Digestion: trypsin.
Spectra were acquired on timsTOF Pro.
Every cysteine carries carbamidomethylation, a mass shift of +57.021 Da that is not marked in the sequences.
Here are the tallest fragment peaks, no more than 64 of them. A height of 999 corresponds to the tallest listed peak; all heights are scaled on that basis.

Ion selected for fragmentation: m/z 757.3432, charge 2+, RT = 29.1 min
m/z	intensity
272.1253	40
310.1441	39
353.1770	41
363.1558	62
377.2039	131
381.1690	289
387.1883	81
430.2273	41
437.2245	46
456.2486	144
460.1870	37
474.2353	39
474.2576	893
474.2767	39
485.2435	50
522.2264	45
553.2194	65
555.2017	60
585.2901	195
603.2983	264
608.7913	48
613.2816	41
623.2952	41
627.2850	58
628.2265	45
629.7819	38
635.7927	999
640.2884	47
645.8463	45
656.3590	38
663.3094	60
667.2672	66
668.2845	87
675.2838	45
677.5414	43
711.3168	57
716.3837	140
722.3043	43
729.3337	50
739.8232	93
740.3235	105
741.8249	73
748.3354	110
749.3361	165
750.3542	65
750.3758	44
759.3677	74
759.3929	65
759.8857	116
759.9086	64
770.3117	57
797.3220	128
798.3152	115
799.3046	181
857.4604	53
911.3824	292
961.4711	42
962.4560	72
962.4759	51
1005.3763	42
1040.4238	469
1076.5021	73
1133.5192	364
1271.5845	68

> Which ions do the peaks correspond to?
377.20 (y3 +TEK), 474.26 (y4 +P), 603.30 (y5 +E), 716.38 (y6 +I), 961.47 (y8 +NM), 1076.50 (y9 +D), 1133.52 (y10 +G), 635.79 (y11(2+) +H), 381.17 (b3 +GWH), 553.22 (b5 +GD), 667.27 (b6 +N), 911.38 (b8 +MI), 1040.42 (b9 +E), 456.25 (y4-H2O), 585.29 (y5-H2O), 627.29 (y11-NH3(2+)), 363.16 (b3-H2O), 675.28 (b12-H2O(2+)), 353.18 (a3), 748.34 (parent-H2O(2+)), 962.48 (y8 M+1)

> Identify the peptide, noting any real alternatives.
* GWHGDNMIEPTEK (prob. 99%)